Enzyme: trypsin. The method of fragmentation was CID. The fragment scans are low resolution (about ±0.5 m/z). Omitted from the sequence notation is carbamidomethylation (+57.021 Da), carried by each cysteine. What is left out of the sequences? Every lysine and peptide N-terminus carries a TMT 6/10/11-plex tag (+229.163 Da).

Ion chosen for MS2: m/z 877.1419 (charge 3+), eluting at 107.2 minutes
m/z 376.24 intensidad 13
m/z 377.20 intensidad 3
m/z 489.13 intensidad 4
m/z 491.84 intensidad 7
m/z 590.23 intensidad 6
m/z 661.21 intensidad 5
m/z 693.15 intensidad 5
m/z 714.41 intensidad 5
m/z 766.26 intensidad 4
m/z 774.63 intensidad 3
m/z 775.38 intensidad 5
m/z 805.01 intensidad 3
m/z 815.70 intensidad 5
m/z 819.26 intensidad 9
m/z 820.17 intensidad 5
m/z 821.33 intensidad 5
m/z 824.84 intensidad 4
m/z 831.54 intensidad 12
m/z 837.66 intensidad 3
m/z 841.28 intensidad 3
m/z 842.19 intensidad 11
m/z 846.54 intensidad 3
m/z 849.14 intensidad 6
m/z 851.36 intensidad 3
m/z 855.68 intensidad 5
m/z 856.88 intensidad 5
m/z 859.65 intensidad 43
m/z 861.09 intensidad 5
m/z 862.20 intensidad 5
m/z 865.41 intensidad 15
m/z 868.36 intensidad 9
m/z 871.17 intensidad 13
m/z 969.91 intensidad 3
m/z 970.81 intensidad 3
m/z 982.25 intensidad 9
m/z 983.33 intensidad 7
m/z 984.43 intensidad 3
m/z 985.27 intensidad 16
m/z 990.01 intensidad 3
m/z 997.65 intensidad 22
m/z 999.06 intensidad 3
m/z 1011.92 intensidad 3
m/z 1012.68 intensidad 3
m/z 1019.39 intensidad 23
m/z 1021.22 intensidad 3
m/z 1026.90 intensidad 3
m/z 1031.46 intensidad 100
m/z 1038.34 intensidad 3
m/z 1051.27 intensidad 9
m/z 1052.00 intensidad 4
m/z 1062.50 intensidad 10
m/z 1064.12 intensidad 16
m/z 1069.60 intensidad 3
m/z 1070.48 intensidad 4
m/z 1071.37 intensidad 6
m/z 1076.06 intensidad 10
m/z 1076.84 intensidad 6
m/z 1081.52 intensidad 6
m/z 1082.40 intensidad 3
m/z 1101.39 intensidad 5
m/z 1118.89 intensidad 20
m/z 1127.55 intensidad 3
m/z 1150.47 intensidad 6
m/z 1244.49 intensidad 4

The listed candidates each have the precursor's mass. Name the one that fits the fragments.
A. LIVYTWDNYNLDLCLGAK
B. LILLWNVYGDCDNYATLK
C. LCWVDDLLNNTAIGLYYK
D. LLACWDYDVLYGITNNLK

Choice B (LILLWNVYGDCDNYATLK).

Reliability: confident
Identified fragments:
376.24 y1
489.13 y2
590.23 y3
661.21 y4
693.15 y10^2
1031.46 y15^2
868.36 b5
982.25 b6
1081.52 b7
1244.49 b8
985.27 b14^2
1127.55 b17^2
1062.50 b16-18^2 or b16-17^2
1118.89 b17-18^2 or b17-17^2
871.17 parent-18^3
377.20 y1 M+1
983.33 b6 M+1
1082.40 b7 M+1